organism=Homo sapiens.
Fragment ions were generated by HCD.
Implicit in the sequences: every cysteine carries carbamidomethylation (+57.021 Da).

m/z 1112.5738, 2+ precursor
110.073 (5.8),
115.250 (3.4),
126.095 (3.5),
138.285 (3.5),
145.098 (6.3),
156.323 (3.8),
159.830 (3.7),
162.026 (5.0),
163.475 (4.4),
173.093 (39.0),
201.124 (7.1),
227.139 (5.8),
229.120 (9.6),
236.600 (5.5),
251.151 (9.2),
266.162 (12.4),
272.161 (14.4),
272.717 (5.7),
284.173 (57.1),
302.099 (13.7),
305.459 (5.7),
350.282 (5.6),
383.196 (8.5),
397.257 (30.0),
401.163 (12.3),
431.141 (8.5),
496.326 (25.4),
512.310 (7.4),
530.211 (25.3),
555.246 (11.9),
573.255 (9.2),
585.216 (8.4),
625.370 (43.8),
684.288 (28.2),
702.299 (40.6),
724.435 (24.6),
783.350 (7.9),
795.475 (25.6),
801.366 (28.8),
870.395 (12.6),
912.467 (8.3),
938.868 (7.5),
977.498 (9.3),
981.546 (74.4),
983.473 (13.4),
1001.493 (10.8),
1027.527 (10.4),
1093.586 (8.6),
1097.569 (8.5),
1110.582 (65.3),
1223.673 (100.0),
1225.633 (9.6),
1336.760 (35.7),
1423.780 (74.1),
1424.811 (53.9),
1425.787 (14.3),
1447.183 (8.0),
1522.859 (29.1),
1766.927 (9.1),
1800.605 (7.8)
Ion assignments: y2 284.173 | y3 397.257 | y4 496.326 | y5 625.370 | y6 724.435 | y7 795.475 | y9 981.546 | y10 1110.582 | y11 1223.673 | y12 1336.760 | y13 1423.780 | y14 1522.859 | y16 1766.927 | b2 173.093 | b3 272.161 | b6 573.255 | b7 702.299 | b8 801.366 | b10 1001.493 | y2-H2O 266.162 | b4-H2O 383.196 | b6-H2O 555.246 | b7-H2O 684.288 | b8-H2O 783.350 | b9-H2O 870.395 | b10-H2O 983.473 | a2 145.098 | int. SL 201.124 | int. VE 229.120 | int. IH 251.151 | int. EGD 302.099 | int. EGDE 431.141 | imm(H) 110.073
Possible identities: {"TAVEGDEVSLLEGEAVEVIHK": 0.99}
Monoisotopic mass: 2223.1271 Da
Bonds covered: 16 of 20
Measured neutral mass: 2223.133 Da